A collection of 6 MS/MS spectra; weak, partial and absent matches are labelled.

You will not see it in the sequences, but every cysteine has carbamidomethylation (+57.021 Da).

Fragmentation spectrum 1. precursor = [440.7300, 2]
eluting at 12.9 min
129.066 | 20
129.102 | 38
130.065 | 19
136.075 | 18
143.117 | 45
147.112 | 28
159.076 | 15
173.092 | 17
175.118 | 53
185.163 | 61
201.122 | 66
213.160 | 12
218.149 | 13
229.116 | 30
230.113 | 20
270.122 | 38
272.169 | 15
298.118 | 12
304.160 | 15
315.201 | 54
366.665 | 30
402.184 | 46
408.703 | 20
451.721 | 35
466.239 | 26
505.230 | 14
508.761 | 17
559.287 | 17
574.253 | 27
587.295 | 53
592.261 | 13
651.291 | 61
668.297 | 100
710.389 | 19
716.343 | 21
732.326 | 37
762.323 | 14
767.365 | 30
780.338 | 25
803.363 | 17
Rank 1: none found

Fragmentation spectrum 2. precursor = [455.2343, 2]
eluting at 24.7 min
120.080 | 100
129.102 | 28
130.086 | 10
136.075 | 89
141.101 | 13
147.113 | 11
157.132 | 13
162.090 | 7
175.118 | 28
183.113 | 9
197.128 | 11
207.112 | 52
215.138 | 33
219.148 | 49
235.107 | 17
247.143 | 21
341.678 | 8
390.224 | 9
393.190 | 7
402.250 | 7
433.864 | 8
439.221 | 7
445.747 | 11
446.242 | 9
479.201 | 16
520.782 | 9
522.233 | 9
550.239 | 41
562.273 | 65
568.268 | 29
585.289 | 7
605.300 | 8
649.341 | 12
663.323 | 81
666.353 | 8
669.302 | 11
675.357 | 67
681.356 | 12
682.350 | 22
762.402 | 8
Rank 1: AYICNLR
Probability correct: 70%
Peak labels: 175.118 -> y1, 562.273 -> y4, 675.357 -> y5, 235.107 -> b2, 207.112 -> a2, 136.075 -> imm Y

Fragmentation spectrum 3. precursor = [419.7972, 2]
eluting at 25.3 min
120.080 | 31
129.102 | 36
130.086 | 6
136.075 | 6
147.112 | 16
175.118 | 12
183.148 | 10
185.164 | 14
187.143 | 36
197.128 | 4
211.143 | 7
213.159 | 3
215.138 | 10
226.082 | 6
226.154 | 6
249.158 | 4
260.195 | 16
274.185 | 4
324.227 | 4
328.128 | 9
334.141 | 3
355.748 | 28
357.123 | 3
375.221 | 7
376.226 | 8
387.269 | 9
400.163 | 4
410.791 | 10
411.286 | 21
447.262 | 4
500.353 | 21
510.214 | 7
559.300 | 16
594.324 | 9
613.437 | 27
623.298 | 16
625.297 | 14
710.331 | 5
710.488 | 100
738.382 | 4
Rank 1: KPLLIVR
Probability correct: 98%
Peak labels: 175.118 -> y1, 274.185 -> y2, 387.269 -> y3, 500.353 -> y4, 613.437 -> y5, 710.488 -> y6, 355.748 -> y6^2, 226.154 -> b2, 324.227 -> b6-NH3^2, 410.791 -> precursor-H2O^2, 411.286 -> precursor-NH3^2, 183.148 -> int PL-CO, 185.164 -> int IV-CO, 211.143 -> int PL, 213.159 -> int IV

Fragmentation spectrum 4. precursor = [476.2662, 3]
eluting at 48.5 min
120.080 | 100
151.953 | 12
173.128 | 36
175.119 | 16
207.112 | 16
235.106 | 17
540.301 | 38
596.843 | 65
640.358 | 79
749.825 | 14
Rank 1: FSLFYVRPIER
Probability correct: 90%
Peak labels: 175.119 -> y1, 540.301 -> y8^2, 596.843 -> y9^2, 640.358 -> y10^2, 235.106 -> b2, 207.112 -> a2, 120.080 -> imm F

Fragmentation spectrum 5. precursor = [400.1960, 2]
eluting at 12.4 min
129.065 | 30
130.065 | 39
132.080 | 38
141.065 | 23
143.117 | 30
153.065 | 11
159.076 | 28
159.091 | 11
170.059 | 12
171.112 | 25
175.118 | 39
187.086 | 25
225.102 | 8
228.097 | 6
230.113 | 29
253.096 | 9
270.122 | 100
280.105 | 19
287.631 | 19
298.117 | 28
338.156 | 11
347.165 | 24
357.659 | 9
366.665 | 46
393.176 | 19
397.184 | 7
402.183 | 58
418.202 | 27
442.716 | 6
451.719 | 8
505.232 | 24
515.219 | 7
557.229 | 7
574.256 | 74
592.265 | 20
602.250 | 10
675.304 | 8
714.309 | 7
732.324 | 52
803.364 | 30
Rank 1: not identified

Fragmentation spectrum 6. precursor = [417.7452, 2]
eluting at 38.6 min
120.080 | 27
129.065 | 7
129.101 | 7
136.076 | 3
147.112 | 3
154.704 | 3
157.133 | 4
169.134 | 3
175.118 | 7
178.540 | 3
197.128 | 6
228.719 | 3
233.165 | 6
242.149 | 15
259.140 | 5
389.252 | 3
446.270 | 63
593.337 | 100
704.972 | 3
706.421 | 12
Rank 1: no confident match

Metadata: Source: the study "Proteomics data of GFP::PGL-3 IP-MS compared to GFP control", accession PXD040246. The analysed material came from Caenorhabditis elegans. Sample details: material: embryos; treatment: heat stress (26 °C); extract: GFP-Trap immunoprecipitation. For digestion, trypsin was used. MS/MS on Orbitrap Exploris 480, fragmentation by HCD.